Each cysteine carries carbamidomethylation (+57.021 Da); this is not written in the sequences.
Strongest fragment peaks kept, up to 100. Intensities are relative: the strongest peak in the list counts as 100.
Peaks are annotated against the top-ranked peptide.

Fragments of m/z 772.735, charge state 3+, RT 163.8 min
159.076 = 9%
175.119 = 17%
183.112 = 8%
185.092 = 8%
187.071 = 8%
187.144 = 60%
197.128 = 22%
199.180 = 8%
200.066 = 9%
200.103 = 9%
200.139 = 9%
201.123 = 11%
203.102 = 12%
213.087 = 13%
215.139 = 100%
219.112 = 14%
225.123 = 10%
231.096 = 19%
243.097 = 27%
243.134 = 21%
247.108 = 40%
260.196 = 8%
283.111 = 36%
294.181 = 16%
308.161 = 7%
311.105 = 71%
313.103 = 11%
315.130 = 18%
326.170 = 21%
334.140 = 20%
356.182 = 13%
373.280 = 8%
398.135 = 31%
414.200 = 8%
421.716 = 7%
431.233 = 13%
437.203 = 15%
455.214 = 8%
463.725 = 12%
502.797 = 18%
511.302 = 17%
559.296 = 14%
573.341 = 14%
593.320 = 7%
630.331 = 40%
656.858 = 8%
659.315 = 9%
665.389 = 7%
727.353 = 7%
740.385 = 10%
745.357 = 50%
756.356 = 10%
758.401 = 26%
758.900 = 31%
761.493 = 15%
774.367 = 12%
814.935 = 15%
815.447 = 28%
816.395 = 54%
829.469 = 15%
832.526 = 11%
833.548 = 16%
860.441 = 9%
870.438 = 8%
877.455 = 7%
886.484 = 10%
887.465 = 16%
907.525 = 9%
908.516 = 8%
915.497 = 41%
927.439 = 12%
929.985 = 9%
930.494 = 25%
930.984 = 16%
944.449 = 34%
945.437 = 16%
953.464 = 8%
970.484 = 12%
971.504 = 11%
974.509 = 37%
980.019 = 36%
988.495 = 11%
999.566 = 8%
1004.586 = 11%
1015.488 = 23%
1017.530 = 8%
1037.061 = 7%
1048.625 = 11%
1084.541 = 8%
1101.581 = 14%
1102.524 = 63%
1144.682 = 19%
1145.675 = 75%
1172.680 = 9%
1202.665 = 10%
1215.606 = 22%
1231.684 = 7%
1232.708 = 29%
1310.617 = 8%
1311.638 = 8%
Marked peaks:
- 175.119: y1 +R
- 431.233: y3 +QQ
- 559.296: y4 +Q
- 630.331: y5 +A
- 745.357: y6 +D
- 816.395: y7 +A
- 944.449: y8 +Q
- 1015.488: y9 +A
- 1102.524: y10 +S
- 1215.606: y11 +L
- 215.139: b2 +TL
- 860.441: b8
- 988.495: b9 +Q
- 1101.581: b10 +L
- 727.353: y6-H2O
- 463.725: y8-H2O²⁺
- 197.128: b2-H2O
- 970.484: b9-H2O
- 1084.541: b10-NH3
- 187.144: a2
- 315.130: int. QAD
First choice: TLLSDTQTQLLSAQADAQQQR
Reliability: very high
PTMs: none
Elemental formula: C95H162N30O37
Calculated monoisotopic mass: 2315.1717 Da
Bond coverage: 13 of 20
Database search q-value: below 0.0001
Source protein: Ribosome-binding protein 1b isoform X1 (rrbp1b, A0AC58IEV4)
Observed mass: 2315.183 Da
Likely interfering peptide: M[+15.9949]YSPSQAGAFILIK [z=2] - y2 260.196, b2 311.105, y3 373.280, b3 398.135, y7 761.493, y8 832.526

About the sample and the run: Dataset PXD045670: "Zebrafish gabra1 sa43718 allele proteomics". The sample was obtained from Danio rerio. The sample: material: whole brain homogenate. The proteins were cleaved with trypsin. The mass spectrometer was Q Exactive.